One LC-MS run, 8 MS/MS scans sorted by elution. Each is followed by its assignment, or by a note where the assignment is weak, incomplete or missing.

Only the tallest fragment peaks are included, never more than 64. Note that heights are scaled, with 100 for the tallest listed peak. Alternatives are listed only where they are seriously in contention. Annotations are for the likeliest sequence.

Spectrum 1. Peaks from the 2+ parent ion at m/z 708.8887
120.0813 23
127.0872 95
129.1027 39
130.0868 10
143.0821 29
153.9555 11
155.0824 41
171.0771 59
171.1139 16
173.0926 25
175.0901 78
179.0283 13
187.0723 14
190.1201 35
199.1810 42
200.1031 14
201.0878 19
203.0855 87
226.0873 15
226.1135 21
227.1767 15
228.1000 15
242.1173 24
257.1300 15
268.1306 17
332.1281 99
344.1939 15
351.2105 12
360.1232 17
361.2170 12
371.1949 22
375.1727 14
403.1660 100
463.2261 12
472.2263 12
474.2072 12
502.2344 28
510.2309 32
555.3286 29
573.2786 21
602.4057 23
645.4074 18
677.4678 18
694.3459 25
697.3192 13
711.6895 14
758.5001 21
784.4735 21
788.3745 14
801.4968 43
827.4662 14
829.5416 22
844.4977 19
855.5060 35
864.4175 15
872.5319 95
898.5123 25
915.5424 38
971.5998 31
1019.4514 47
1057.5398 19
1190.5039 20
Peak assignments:
- 602.4057: y5
- 801.4968: y8
- 872.5319: y9
- 332.1281: b3
- 403.1660: b4
- 474.2072: b5
- 129.1027: y1-H2O
- 130.0868: y1-NH3
- 784.4735: y8-NH3
- 855.5060: y9-NH3
- 268.1306: b3-CH4SO
- 375.1727: a4
- 200.1031: internal AAG
Possible sequences:
1. [Acetyl]-M[Oxidation]AAAAAAAAGRVSLK | likely, 70%
Neutral mass: 1415.763 Da

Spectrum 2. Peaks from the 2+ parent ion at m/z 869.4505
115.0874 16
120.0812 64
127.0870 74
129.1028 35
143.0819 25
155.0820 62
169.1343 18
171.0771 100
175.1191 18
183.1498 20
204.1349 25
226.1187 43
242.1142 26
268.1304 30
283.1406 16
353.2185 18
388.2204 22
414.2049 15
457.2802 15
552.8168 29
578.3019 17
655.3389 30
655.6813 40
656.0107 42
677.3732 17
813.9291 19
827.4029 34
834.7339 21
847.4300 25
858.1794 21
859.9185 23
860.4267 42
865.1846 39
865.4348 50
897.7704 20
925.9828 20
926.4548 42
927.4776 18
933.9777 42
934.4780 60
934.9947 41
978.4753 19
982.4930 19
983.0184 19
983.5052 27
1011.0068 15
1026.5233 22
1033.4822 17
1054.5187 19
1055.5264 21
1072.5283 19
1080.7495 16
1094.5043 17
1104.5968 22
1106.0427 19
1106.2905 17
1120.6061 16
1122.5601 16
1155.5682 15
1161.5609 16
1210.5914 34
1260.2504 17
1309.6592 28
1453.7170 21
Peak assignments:
- 175.1191: y1
- 1155.5682: y13
- 578.3019: y13²⁺
- 1309.6592: y15
- 655.3389: y15²⁺
- 1453.7170: y17
- 1210.5914: b14
- 414.2049: y5-NH3
- 860.4267: precursor-H2O²⁺
- 120.0812: imm. F
Possible sequences:
1. GARGSPGPPGATGFPGAAGR | toss-up, 60%
Neutral mass: 1736.886 Da

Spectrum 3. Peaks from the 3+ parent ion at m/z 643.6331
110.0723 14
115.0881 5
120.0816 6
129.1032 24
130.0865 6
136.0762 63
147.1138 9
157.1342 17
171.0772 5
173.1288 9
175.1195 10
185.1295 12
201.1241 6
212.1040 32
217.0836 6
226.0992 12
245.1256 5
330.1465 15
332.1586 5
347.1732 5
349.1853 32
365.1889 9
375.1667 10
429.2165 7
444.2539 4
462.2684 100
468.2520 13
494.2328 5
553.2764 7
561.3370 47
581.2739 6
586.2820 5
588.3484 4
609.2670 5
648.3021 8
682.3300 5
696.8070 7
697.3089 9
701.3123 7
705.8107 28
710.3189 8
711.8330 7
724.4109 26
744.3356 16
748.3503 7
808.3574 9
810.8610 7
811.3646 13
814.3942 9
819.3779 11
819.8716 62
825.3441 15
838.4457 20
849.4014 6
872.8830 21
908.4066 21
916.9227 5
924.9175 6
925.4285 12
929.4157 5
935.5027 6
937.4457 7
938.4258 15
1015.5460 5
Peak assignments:
- 147.1138: y1
- 365.1889: y3
- 494.2328: y4
- 744.3356: y12²⁺
- 808.3574: y13²⁺
- 872.8830: y14²⁺
- 908.4066: y15²⁺
- 185.1295: b2
- 129.1032: y1-H2O
- 130.0865: y1-NH3
- 347.1732: y3-H2O
- 157.1342: a2
- 136.0762: imm. Y
Possible sequences:
1. LAEQAERYDEMVESMK | very likely, 90%
Theoretical neutral mass: 1927.8656 Da
Species: Pogona vitticeps
Neutral mass: 1927.877 Da
Looks chimeric with: TDLNHENLKGGDDLDPNYVLSSR [z=4] - y1 175.1195, b2 217.0836, y3 349.1853, y4 462.2684, y5 561.3370, b5 581.2739, b6 710.3189, y7 838.4457, y8 935.5027, b8 937.4457

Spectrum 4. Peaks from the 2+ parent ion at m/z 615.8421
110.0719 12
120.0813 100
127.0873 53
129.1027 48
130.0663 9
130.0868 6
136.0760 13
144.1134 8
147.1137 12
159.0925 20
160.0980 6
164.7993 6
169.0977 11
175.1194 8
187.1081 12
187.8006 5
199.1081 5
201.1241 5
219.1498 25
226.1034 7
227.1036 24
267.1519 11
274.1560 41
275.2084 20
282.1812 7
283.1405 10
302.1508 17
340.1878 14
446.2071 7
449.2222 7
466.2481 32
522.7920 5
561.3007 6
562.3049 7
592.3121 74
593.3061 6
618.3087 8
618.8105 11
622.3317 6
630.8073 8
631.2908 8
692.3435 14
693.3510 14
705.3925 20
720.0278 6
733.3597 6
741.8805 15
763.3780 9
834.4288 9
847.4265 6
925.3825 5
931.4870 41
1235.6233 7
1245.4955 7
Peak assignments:
- 147.1137: y1
- 592.3121: y5
- 705.3925: y6
- 834.4288: y7
- 931.4870: y8
- 466.2481: y8²⁺
- 522.7920: y9²⁺
- 187.1081: b2
- 129.1027: y1-H2O
- 130.0868: y1-NH3
- 169.0977: b2-H2O
- 282.1812: b3-H2O
- 283.1405: internal PGQ
- 340.1878: internal LPE
- 446.2071: internal PGQY
- 136.0760: imm. Y
Possible sequences:
1. VSLPEIPGQYK | near certain, 98%
Theoretical neutral mass: 1229.6656 Da
Neutral mass: 1229.670 Da

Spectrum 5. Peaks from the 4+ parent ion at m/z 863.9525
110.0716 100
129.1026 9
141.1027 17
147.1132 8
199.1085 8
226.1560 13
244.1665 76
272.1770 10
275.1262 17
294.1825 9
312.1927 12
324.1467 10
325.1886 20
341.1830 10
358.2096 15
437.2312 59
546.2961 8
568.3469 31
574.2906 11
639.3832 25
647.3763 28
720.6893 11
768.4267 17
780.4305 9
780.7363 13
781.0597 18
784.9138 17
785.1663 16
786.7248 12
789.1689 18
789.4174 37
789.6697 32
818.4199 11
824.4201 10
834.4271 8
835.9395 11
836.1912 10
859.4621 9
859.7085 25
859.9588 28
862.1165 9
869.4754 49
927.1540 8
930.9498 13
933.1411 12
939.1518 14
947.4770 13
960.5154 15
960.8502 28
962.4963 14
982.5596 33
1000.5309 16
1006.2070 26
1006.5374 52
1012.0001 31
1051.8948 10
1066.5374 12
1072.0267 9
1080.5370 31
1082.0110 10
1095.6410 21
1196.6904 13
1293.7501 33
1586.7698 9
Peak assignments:
- 147.1132: y1
- 244.1665: y2
- 358.2096: y3
- 568.3469: y5
- 639.3832: y6
- 768.4267: y7
- 869.4754: y8
- 982.5596: y9
- 1095.6410: y10
- 1196.6904: y11
- 1293.7501: y12
- 647.3763: y12²⁺
- 780.4305: y14²⁺
- 960.5154: y25³⁺
- 1006.2070: y26³⁺
- 437.2312: b3
- 574.2906: b4
- 834.4271: b13²⁺
- 947.4770: b15²⁺
- 1012.0001: b16²⁺
- 1080.5370: b17²⁺
- 720.6893: b17³⁺
- 786.7248: b19³⁺
- 824.4201: b20³⁺
- 862.1165: b21³⁺
- 962.4963: b24³⁺
- 129.1026: y1-H2O
- 226.1560: y2-H2O
- 341.1830: y3-NH3
- 835.9395: y15-H2O²⁺
- 1072.0267: b17-NH3²⁺
- 272.1770: a2
- 546.2961: a4
- 859.4621: precursor-H2O⁴⁺
- 199.1085: internal PT
- 275.1262: internal HH
- 294.1825: internal PTL-H2O
- 312.1927: internal PTL
- 324.1467: internal WH
- 325.1886: internal PLN
- 110.0716: imm. H
- 859.7085: precursor-H2O⁴⁺ M+1
- 859.9588: precursor-H2O⁴⁺ M+2
- 960.8502: y25³⁺ M+1
- 1006.5374: y26³⁺ M+1
Possible sequences:
1. IWHHTFYNELRVAPEEHPTLLTEAPLNPK | near certain, 99%
Theoretical neutral mass: 3451.7677 Da
Neutral mass: 3451.781 Da

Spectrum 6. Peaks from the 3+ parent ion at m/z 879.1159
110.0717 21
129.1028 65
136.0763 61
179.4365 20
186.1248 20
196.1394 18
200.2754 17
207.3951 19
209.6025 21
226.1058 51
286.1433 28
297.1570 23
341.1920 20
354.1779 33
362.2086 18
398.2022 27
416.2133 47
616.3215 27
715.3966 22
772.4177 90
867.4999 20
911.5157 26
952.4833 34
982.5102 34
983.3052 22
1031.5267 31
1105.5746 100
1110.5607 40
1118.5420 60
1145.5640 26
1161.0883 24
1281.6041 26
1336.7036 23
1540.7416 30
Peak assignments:
- 341.1920: y3
- 616.3215: y5
- 715.3966: y6
- 772.4177: y7
- 1031.5267: y9
- 1118.5420: y10
- 1281.6041: y11
- 1540.7416: y14
- 1110.5607: y21²⁺
- 1161.0883: y22²⁺
- 416.2133: b4
- 867.4999: b9
- 982.5102: b10
- 129.1028: y1-H2O
- 186.1248: y2-H2O
- 297.1570: b3-H2O
- 398.2022: b4-H2O
- 1336.7036: b14-H2O
- 110.0717: imm. H
- 136.0763: imm. Y
Possible sequences:
1. [Acetyl]-SGKTPAIGIDLGTTYSC[Carbamidomethyl]VGVFQHGK | near certain, 99%
Theoretical neutral mass: 2634.3112 Da
Species: Pogona vitticeps
Neutral mass: 2634.326 Da

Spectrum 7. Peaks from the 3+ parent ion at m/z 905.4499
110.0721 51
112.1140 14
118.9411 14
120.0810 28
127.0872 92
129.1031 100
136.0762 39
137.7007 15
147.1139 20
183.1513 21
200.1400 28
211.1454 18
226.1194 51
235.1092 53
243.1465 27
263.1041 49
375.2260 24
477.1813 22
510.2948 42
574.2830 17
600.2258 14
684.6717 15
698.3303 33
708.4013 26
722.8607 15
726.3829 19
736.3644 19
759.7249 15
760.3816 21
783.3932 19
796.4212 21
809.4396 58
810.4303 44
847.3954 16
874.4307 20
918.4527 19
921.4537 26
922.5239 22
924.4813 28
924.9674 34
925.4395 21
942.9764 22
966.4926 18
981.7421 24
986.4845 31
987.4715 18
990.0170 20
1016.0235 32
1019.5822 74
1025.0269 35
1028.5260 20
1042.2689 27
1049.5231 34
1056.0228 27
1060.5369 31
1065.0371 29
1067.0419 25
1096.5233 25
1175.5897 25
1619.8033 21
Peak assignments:
- 147.1139: y1
- 375.2260: y3
- 708.4013: y6
- 809.4396: y7
- 922.5239: y8
- 1019.5822: y9
- 510.2948: y9²⁺
- 924.4813: y18²⁺
- 263.1041: b2
- 1096.5233: b9
- 129.1031: y1-H2O
- 477.1813: b4-H2O
- 235.1092: a2
- 120.0810: imm. F
- 136.0762: imm. Y
Possible sequences:
1. DFMTVSWKTPADDGGSPITGYIVEK | very likely, 90%
Theoretical neutral mass: 2713.2945 Da
Species: Pogona vitticeps
Neutral mass: 2713.328 Da

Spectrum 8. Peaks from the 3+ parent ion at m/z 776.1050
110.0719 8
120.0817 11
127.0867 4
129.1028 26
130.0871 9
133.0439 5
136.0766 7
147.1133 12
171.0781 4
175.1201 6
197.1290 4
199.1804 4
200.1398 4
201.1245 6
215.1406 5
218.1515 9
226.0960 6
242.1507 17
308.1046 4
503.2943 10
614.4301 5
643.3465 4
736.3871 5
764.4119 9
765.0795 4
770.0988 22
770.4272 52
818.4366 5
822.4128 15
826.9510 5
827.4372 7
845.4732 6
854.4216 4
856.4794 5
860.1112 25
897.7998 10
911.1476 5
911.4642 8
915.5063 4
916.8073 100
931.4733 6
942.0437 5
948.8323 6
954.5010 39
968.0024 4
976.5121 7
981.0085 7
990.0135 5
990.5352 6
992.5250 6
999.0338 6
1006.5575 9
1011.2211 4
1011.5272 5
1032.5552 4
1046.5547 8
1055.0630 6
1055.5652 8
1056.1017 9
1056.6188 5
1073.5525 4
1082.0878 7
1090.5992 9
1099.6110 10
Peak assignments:
- 147.1133: y1
- 218.1515: y2
- 942.0437: y17²⁺
- 1006.5575: y18²⁺
- 1056.1017: y19²⁺
- 1099.6110: y20²⁺
- 826.9510: b15²⁺
- 1055.0630: b19²⁺
- 1090.5992: b20²⁺
- 129.1028: y1-H2O
- 130.0871: y1-NH3
- 200.1398: y2-H2O
- 201.1245: y2-NH3
- 818.4366: b15-NH3²⁺
- 990.0135: b18-NH3²⁺
- 1046.5547: b19-NH3²⁺
- 1082.0878: b20-NH3²⁺
- 770.0988: precursor-H2O³⁺
- 770.4272: precursor-NH3³⁺
- 1055.5652: b19²⁺ M+1
Possible sequences:
1. QSVEGDINGLRRVLDELTLAK | very likely, 85%
Theoretical neutral mass: 2325.2652 Da
Species: Pogona vitticeps
Neutral mass: 2325.293 Da

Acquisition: The study covers Anolis carolinensis and Pogona vitticeps. The sample: material: back skin. enzyme=trypsin. Mass spectrometer: Orbitrap Exploris 480. Fragmentation method: HCD.